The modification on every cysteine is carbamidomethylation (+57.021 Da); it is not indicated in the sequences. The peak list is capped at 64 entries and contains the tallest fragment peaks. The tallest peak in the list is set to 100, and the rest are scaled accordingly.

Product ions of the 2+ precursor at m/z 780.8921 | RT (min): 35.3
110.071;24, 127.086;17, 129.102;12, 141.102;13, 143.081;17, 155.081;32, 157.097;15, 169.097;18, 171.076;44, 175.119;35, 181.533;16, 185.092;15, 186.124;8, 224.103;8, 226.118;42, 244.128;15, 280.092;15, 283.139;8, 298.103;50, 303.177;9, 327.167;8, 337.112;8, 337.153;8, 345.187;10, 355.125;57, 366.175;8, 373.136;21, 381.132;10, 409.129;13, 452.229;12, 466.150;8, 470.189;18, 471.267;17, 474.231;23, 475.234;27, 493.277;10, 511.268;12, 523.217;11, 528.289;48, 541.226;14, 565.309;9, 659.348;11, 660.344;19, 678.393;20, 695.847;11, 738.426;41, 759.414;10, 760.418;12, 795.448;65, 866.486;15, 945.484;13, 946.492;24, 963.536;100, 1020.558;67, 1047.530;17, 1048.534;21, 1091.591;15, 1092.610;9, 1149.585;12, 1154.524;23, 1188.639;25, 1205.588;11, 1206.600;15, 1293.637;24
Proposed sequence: (+27.99)-GETGPAGPAGPIGPAGAR
Confidence: fairly confident
Chemical formula: C66H105N21O23
Share of listed intensity explained: 56%
Backbone bonds with an ion: 11 of 17
Source protein: Collagen alpha-1(I) chain (Col1a1, P11087)
Position in protein: 1056-1073
Measured neutral mass: 1559.770 Da
Residues the ladder does not order: G1-G4, P11-I12, P14-A15, G16-A17
Matched peaks: [(127.09, "internal GP-CO"), (141.10, "internal PA-CO"), (155.08, "internal GP"), (169.10, "internal PA"), (175.12, "y1"), (226.12, "internal GPA"), (283.14, "internal GPAG"), (298.10, "b3-H2O"), (303.18, "y3"), (327.17, "internal TGPA"), (355.13, "b4-H2O"), (373.14, "b4"), (470.19, "b5"), (471.27, "y5"), (493.28, "internal PAGPIG"), (523.22, "b6-H2O"), (528.29, "y6"), (541.23, "b6"), (738.43, "y8"), (795.45, "y9"), (866.49, "y10"), (963.54, "y11"), (1020.56, "y12"), (1091.59, "y13"), (1188.64, "y14")]

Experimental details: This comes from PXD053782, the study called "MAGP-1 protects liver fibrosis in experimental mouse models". Source organism: Mus musculus. The sample: material: liver extracellular matrix scaffold; genotype: wild type (Mfap2+/+ littermate); treatment: carbon tetrachloride (CCl4) injection; time: 8 weeks of CCl4; extract: decellularized insoluble matrix, in-solution digest. The protease here was trypsin. Mass spectrometer: LTQ Orbitrap Elite. Fragmentation method: HCD.